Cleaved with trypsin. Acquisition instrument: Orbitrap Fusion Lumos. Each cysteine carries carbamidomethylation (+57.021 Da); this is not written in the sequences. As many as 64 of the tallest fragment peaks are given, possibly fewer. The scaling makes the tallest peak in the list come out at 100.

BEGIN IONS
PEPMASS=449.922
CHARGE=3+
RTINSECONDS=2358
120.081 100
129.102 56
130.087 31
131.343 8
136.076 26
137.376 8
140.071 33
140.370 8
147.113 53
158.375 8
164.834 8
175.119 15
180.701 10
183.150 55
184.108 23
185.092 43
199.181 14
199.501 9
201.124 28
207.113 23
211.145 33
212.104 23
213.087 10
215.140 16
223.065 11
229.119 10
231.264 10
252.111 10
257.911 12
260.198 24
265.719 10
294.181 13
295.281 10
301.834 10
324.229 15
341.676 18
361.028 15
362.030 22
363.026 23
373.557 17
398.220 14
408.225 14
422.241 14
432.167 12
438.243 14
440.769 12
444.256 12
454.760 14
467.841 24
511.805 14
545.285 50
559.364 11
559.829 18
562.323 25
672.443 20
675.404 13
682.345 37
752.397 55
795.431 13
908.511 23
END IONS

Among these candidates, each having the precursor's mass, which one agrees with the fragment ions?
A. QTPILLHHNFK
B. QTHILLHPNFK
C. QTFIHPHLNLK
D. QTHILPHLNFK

A, QTPILLHHNFK.

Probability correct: 99%
Annotated peaks:
147.11  y1
294.18  y2
408.23  y3
545.29  y4
682.35  y5
341.68  y5^2
795.43  y6
398.22  y6^2
908.51  y7
454.76  y7^2
559.83  y9^2
373.56  y9^3
129.10  y1-18
130.09  y1-17
212.10  b2-18
213.09  b2-17
422.24  b4-18
324.23  int PIL
120.08  imm(F)